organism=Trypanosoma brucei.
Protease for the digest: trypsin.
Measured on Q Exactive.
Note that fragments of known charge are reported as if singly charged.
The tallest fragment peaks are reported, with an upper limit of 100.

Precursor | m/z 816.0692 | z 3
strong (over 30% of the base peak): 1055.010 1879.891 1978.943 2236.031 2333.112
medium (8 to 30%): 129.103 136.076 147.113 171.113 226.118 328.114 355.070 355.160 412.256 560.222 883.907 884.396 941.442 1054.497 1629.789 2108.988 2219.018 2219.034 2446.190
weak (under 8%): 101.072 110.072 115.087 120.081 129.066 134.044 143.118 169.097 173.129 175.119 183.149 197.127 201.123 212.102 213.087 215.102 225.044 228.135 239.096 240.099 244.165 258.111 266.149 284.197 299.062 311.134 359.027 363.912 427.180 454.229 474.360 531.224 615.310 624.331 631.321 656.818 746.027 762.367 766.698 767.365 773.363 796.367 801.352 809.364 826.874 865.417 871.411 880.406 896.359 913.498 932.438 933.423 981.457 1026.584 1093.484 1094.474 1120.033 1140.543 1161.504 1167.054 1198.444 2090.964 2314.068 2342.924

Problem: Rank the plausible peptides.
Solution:
  IPQEVLNEMYHQGQTYRPSR (0.99)

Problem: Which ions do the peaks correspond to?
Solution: 101.072 = Imm-Q; 110.072 = Imm-H; 136.076 = Imm-Y; 175.119 = y1; 183.149 = a2; 226.118 = int(PQ); 228.135 = int(LN); 240.099 = int(QE-H2O); 258.111 = int(QE); 355.160 = int(PQE); 454.229 = int(PQEV); 615.310 = y10^2; 746.027 = y18^3; 762.367 = y12^2; 826.874 = y13^2; 883.907 = y14^2; 981.457 = y16-NH3^2; 1054.497 = y17^2; 1167.054 = y19^2; 1879.891 = y15; 1978.943 = y16; 2090.964 = y17-NH3; 2219.034 = y18-NH3; 2236.031 = y18; 2333.112 = y19; 2446.190 = precursor